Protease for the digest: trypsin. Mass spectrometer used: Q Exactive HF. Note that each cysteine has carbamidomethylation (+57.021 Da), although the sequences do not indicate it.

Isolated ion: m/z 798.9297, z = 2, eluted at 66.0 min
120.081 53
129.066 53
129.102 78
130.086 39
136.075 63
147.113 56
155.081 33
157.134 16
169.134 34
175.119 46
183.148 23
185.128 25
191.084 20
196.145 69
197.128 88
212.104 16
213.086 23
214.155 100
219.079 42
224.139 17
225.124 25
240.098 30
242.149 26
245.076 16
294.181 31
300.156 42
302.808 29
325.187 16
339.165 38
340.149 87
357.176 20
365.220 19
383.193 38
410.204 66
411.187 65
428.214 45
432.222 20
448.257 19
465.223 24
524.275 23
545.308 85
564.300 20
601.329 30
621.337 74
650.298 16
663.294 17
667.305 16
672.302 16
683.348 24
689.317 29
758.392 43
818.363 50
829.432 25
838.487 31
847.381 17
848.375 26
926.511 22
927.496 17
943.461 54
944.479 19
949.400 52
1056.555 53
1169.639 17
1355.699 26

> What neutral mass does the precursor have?
1595.845 Da [(m/z − 1.00728) × 2].

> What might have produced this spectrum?
QIDAILNAHGAQAFK, 0.99

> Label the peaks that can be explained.
immonium F 120.081
internal GA 129.066
y1-H2O 129.102
y1-NH3 130.086
y1 147.113
internal AI-CO 157.134
internal AI 185.128
a2 214.155
b2-H2O 224.139
b2-NH3 225.124
b2 242.149
y2 294.181
internal IDA 300.156
b3-H2O 339.165
b3-NH3 340.149
b3 357.176
y3 365.220
b4-H2O 410.204
b4-NH3 411.187
b4 428.214
b5-NH3 524.275
y6 621.337
y7 758.392
y8 829.432
y9 943.461
y10 1056.555
y11 1169.639
y13 1355.699

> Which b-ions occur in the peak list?
b2, b3 and b4.

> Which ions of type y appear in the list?
y1, y2, y3, y6, y7, y8, y9, y10, y11 and y13.

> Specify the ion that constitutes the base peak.
Peak at m/z 214.155, assigned a2: the first 2 residues (QI), charge 1+, minus CO.